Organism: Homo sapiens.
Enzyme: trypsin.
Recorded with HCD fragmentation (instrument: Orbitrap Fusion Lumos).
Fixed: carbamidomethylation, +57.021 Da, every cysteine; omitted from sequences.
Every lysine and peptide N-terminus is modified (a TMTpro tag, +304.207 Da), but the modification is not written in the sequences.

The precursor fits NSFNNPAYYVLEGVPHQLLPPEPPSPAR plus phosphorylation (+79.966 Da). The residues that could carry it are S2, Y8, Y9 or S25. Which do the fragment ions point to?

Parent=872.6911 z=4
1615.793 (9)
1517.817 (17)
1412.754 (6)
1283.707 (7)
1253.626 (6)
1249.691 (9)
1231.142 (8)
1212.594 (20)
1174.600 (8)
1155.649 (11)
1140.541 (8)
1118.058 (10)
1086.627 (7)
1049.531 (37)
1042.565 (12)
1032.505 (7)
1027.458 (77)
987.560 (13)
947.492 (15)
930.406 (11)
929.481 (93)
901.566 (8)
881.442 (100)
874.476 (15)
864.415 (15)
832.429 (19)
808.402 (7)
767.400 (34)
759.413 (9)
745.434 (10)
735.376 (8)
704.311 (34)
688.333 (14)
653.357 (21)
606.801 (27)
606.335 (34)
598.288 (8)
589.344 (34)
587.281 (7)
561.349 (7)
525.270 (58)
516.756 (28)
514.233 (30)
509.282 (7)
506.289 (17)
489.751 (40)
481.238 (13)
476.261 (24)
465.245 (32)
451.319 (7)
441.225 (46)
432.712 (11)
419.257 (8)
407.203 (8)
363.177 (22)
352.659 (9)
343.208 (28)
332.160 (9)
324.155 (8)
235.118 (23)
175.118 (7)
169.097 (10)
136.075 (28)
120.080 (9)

The evidence from y9(2+) at 514.233, y6 at 704.311 and y9 at 1027.458 fits S25 and not Y9. Modification at S25 explains y9(2+) at 514.233, y6 at 704.311 and y9 at 1027.458; modification at Y8 does not. Agreement with b5 at 881.442, y9 at 1027.458 and b7 at 1049.531 is found for S25 but not for S2. The modified residue is S25: NSFNNPAYYVLEGVPHQLLPPEPPS[Phospho]PAR.

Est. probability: 0.99
Matched peaks:
immonium F: 120.080
immonium Y: 136.075
internal PA: 169.097
y1: 175.118
internal PH: 235.118
internal PPE: 324.155
internal PAY: 332.160
y3: 343.208
y6(2+): 352.659
internal PHQ: 363.177
b1: 419.257
y9-H3PO4(2+): 465.245
internal PHQL: 476.261
b2: 506.289
y5-H3PO4: 509.282
y9(2+): 514.233
internal PHQLL: 589.344
y6-H3PO4: 606.335
b3: 653.357
y6: 704.311
y7-H3PO4: 735.376
y14-H3PO4(2+): 759.413
b4: 767.400
y14(2+): 808.402
y8-H3PO4: 832.429
b5-NH3: 864.415
b5: 881.442
y9-H3PO4: 929.481
y8: 930.406
y9: 1027.458
b7-NH3: 1032.505
y10-H3PO4: 1042.565
b7: 1049.531
b17(2+): 1118.058
y10: 1140.541
y11-H3PO4: 1155.649
b18(2+): 1174.600
b8: 1212.594
b19(2+): 1231.142
y11: 1253.626
y12-H3PO4: 1283.707
y14-H3PO4: 1517.817
y14: 1615.793